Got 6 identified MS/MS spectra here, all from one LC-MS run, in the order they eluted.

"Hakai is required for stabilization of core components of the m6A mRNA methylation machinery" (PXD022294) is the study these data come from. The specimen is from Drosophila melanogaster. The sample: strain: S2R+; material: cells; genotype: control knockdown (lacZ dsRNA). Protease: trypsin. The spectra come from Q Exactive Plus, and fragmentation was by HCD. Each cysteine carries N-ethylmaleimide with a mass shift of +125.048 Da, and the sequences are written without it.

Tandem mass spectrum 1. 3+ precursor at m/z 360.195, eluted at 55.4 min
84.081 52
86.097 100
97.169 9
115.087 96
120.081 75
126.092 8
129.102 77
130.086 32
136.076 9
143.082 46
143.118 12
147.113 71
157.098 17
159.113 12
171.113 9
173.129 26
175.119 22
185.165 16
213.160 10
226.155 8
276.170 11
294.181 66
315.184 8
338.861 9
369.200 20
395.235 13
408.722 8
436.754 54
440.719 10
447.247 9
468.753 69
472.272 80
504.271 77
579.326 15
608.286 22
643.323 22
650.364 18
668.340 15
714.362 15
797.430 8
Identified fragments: 147.113: y1, 294.181: y2, 395.235: y6^2, 468.753: y7^2, 504.271: y8^2, 143.082: b2, 129.102: y1-18, 130.086: y1-17, 276.170: y2-18, 436.754: y7-64^2, 472.272: y8-64^2, 115.087: a2, 338.861: precursor-64^3, 84.081: Imm-K-17, 86.097: Imm-L/I, 120.081: Imm-F
Likeliest peptide: AAM[+15.9949]RPIEFK
Est. probability: 99%
Molecular formula: C48H79N13O13S | Monoisotopic mass: 1077.5641 Da | Residues the ladder does not order: R4-E7

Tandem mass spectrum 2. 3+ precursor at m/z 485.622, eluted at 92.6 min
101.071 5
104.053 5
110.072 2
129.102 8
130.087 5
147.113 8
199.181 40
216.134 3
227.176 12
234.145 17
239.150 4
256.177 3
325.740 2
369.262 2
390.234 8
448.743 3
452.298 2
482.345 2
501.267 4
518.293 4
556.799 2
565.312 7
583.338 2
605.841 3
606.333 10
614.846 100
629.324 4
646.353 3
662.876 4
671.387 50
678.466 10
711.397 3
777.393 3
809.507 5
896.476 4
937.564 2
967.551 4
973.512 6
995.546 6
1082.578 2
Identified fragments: 147.113: y1, 234.145: y2, 390.234: y4, 518.293: y5, 646.353: y6, 777.393: y7, 973.512: y9, 565.312: y10^2, 614.846: y11^2, 671.387: y12^2, 227.176: b2, 482.345: b4, 678.466: b6, 809.507: b7, 937.564: b8, 129.102: y1-18, 130.087: y1-17, 216.134: y2-18, 501.267: y5-17, 629.324: y6-17, 556.799: y10-17^2, 605.841: y11-18^2, 606.333: y11-17^2, 662.876: y12-17^2, 199.181: a2, 256.177: VR internal, 369.262: LVR internal, 452.298: VRPV internal, 101.071: Imm-Q, 104.053: Imm-M
Likeliest peptide: LLVRPVMQQGVSK
Est. probability: 99%
Molecular formula: C64H115N19O17S | Monoisotopic mass: 1453.8439 Da | From protein: Glucosidase II subunit alpha (GCS2alpha, Q7KMM4) | Residues the ladder does not order: P5-V6, G10-V11

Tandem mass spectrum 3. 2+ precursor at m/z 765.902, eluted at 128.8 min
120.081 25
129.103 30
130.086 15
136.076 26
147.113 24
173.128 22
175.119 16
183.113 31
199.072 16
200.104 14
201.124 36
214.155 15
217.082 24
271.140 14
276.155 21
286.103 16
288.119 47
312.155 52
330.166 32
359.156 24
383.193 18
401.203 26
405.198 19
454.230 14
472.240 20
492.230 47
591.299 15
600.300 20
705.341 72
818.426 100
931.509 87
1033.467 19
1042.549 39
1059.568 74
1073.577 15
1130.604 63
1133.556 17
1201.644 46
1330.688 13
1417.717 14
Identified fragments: 147.113: y1, 276.155: y2, 405.198: y3, 492.230: y4, 591.299: y5, 705.341: y6, 818.426: y7, 931.509: y8, 1059.568: y9, 1130.604: y10, 1201.644: y11, 1330.688: y12, 1417.717: y13, 201.124: b2, 330.166: b3, 401.203: b4, 472.240: b5, 600.300: b6, 129.103: y1-18, 130.086: y1-17, 1042.549: y9-17, 183.113: b2-18, 312.155: b3-18, 383.193: b4-18, 454.230: b5-18, 173.128: a2, 199.072: SE-18 internal, 200.104: AQ internal, 217.082: SE internal, 271.140: AAQ internal, 288.119: SEA internal, 359.156: SEAA internal
Likeliest peptide: LSEAAQLLNVSEEK
Est. probability: 99%
Molecular formula: C65H111N17O25 | Monoisotopic mass: 1529.7937 Da | Residues the ladder does not order: none

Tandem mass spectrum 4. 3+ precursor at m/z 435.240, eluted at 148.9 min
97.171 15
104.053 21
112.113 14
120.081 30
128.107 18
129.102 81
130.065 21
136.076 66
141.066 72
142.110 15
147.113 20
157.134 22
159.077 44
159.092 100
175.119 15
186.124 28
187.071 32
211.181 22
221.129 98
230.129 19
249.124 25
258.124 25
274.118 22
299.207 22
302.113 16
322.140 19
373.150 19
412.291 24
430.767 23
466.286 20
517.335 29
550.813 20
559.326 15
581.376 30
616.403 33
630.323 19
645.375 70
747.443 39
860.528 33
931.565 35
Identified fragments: 147.113: y1, 517.335: y4, 616.403: y5, 747.443: y6, 860.528: y7, 430.767: y7^2, 931.565: y8, 466.286: y8^2, 559.326: y9^2, 187.071: b2, 373.150: b3, 129.102: y1-18, 550.813: y9-17^2, 159.077: a2, 104.053: Imm-M, 159.092: Imm-W
Likeliest peptide: ADWALMVELKK
Est. probability: 99%
Molecular formula: C60H98N14O16S | Monoisotopic mass: 1302.7006 Da | Residues the ladder does not order: A1-D2, E8-K10

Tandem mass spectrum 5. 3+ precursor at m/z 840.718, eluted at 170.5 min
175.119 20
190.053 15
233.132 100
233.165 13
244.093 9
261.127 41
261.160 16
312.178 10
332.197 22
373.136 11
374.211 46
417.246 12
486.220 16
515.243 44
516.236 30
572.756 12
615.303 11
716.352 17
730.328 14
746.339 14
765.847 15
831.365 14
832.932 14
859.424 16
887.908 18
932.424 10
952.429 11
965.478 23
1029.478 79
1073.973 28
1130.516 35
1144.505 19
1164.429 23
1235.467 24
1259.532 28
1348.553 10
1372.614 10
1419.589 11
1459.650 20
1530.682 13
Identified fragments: 175.119: y1, 312.178: y2, 516.236: y4, 615.303: y5, 716.352: y6, 932.424: y8, 1029.478: y9, 515.243: y9^2, 1144.505: y10, 572.756: y10^2, 1259.532: y11, 1372.614: y12, 1459.650: y13, 730.328: y13^2, 1530.682: y14, 765.847: y14^2, 831.365: y15^2, 887.908: y16^2, 952.429: y17^2, 1073.973: y19^2, 1130.516: y20^2, 261.127: b2, 374.211: b3, 746.339: b6, 859.424: b7, 965.478: y9-64, 233.132: a2, 244.093: NE internal, 373.136: NEE internal, 486.220: INEE internal
Likeliest peptide: M[+15.9949]IINEELMASLDDPSETVGM[+15.9949]HR
Est. probability: 99%
Molecular formula: C103H170N28O39S3 | Monoisotopic mass: 2519.1342 Da | From protein: Eukaryotic translation initiation factor 3 subunit C (eIF3c, A1ZAX1) | Residues the ladder does not order: M1-I2, N4-E5, S15-E16, G19-M20

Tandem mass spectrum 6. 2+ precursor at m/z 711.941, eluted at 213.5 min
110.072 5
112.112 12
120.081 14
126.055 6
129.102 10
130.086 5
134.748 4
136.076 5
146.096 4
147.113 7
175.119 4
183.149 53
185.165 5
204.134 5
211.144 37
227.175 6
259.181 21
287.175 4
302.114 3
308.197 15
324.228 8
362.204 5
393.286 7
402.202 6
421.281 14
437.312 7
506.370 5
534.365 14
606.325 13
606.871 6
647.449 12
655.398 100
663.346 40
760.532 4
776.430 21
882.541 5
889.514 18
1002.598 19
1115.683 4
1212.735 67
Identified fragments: 147.113: y1, 204.134: y2, 362.204: y4, 606.325: y6, 663.346: y7, 776.430: y8, 889.514: y9, 1002.598: y10, 1115.683: y11, 1212.735: y12, 606.871: y12^2, 655.398: y13^2, 211.144: b2, 308.197: b3, 421.281: b4, 534.365: b5, 647.449: b6, 760.532: b7, 129.102: y1-18, 130.086: y1-17, 183.149: a2, 393.286: a4, 506.370: a5, 227.175: IL internal, 324.228: PIL internal, 437.312: PILL internal, 120.081: Imm-F
Likeliest peptide: LPPILLIGPFGTGK
Est. probability: 99%
Molecular formula: C70H115N15O16 | Monoisotopic mass: 1421.8646 Da | From protein: Helicase with zinc finger, isoform B (Helz, Q9VUH9) | Residues the ladder does not order: P9-F10, G11-T12